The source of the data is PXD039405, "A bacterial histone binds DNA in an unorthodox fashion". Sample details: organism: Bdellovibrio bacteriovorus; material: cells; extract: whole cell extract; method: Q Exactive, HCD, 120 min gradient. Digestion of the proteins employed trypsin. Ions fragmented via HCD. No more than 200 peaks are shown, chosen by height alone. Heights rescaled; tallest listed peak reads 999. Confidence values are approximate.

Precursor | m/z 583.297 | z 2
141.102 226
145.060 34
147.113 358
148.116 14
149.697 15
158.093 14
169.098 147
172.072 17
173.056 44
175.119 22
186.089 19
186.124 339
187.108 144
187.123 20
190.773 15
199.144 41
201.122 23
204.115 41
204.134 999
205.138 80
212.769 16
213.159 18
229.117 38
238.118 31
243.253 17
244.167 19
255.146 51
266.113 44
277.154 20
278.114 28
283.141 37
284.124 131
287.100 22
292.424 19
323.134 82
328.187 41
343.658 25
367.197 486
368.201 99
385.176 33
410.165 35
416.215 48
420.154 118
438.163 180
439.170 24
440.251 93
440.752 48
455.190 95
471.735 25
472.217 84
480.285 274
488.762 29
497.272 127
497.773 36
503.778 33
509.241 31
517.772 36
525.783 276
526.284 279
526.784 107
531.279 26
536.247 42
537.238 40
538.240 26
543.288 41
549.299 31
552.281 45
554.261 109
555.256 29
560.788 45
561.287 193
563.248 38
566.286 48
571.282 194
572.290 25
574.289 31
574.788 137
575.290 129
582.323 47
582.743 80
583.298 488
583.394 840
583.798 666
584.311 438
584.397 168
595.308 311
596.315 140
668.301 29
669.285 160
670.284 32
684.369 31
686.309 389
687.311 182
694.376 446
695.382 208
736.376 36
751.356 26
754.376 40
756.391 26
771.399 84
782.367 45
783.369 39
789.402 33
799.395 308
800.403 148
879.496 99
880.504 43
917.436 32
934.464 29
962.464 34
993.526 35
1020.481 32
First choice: DGNK(cam)VDLYGK 90%
Mods: carbamidomethylation on K4; Formula: C50H80N14O18; Calculated mass: 1164.5775 Da; Source protein: Outer membrane porin F (ompF, P02931); Location: 29-38; Species: Escherichia coli; Neutral mass: 1164.579 Da
Labelled peaks: a2 = 145.060, y1 = 147.113, y1 iso1 = 148.116, int(GN) = 172.072, b2 = 173.056, y2-H2O = 186.124, y2-NH3 = 187.108, int(DL-CO) = 201.122, y2 = 204.134, y2 iso1 = 205.138, int(DL) = 229.117, int(LY) = 277.154, b3 = 287.100, int(VDL) = 328.187, b6++ = 343.658, y3 = 367.197, y3 iso1 = 368.201, y7++ = 440.251, y7++ iso1 = 440.752, b4-NH3 = 455.190, b4 = 472.217, y4 = 480.285, y8-NH3++ = 488.762, y8++ = 497.272, y8++ iso1 = 497.773, y9++ = 525.783, y9++ iso1 = 526.284, y9++ iso2 = 526.784, a5 = 543.288, b5-NH3 = 554.261, b5 = 571.282, b5 iso1 = 572.290, precursor-H2O++ = 574.289, precursor-NH3++ = 574.788, precursor-NH3++ iso1 = 575.290, precursor++ = 583.298, precursor++ iso1 = 583.798, y5 = 595.308, y5 iso1 = 596.315, b6-H2O = 668.301, b6-NH3 = 669.285, b6-NH3 iso1 = 670.284, b6 = 686.309, b6 iso1 = 687.311, y6 = 694.376, y6 iso1 = 695.382, a7 = 771.399, b7-NH3 = 782.367, b7-NH3 iso1 = 783.369, b7 = 799.395, b7 iso1 = 800.403, y7 = 879.496, y7 iso1 = 880.504, a8 = 934.464, b8 = 962.464, y8 = 993.526